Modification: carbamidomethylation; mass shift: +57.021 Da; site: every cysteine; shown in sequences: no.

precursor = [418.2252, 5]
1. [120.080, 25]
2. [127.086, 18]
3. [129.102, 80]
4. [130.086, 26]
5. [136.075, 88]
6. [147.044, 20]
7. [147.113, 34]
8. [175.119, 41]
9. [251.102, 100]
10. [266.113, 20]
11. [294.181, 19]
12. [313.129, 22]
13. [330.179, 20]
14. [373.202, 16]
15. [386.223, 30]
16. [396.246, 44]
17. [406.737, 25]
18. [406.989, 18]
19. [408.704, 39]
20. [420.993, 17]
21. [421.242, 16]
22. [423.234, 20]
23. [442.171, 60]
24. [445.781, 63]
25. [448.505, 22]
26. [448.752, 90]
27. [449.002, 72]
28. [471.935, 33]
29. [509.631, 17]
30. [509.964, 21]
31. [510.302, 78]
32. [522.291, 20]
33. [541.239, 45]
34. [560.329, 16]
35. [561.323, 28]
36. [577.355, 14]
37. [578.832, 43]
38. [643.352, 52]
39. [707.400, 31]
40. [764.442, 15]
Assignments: 175.12 is y1 | 577.36 is y4 | 396.25 is y6++ | 445.78 is y7++ | 510.30 is y8++ | 578.83 is y9++ | 386.22 is y9+++ | 643.35 is y10++ | 707.40 is y11++ | 471.94 is y11+++ | 509.63 is y12+++ | 560.33 is y4-NH3 | 251.10 is a2 | 120.08 is F immonium | 136.08 is Y immonium | 509.96 is y12+++ iso1
Candidate peptides:
* DYQGPLKEHEVTIFVRR, 99%
Modifications: none | Chemical formula: C94H147N27O27 | Calculated mass: 2086.0960 Da | Error: -3.0 ppm | Matched intensity: 48% | Bonds covered: 9 of 16 | Taxon: Homo sapiens | Precursor neutral mass: 2086.090 Da | Order not fixed by the main ion series: D1-P5, T12-I13, F14-R16

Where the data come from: The specimen is from Homo sapiens. Sample details: clinical group: histologically normal; time: fetal; material: testis; extract: basic reversed-phase peptide fractionation; method: basic reversed-phase fractionation, LTQ Orbitrap Elite; fraction: 10. Digestion enzyme: trypsin. For these spectra the fragmentation method was HCD.